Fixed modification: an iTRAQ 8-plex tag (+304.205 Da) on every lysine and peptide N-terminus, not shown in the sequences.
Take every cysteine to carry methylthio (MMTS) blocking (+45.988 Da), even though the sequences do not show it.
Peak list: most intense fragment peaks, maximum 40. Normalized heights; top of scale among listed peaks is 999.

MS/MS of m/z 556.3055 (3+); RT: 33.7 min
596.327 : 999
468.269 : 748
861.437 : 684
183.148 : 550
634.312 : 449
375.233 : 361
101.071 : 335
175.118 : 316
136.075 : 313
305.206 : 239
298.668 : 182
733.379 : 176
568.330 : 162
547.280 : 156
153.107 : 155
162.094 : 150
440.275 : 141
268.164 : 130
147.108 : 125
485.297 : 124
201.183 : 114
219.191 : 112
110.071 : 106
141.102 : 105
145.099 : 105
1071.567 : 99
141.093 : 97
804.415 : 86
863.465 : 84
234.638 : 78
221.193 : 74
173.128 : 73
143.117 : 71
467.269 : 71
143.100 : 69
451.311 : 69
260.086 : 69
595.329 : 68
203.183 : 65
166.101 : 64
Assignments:
- 101.071: imm. Q
- 136.075: imm. Y
- 175.118: y1
- 260.086: int SGD
- 268.164: int PIG
- 375.233: y3
- 440.275: a1
- 468.269: b1
- 547.280: y5
- 568.330: a2
- 596.327: b2
- 634.312: y6
- 733.379: y7
- 804.415: y8
- 861.437: y9
- 1071.567: y11
Best match: YQPIGAVSGDSIR - 99%
Mods: only the fixed ones; Molecular formula: C66[13C]7H119N20[15N]O23; Observed mass: 1665.895 Da; Residues whose order the peaks leave open: P3-I4, G9-D10, S11-I12

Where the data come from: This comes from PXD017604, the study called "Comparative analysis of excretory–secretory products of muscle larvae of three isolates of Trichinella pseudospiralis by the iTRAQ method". Biological source: Trichinella pseudospiralis. The sample: material: excretory-secretory products of muscle larvae; time: muscle larva stage; isolates mixed: USA, Australia, Russia (2 channels each). The proteins underwent trypsin digestion. Mass spectrometer: Q Exactive.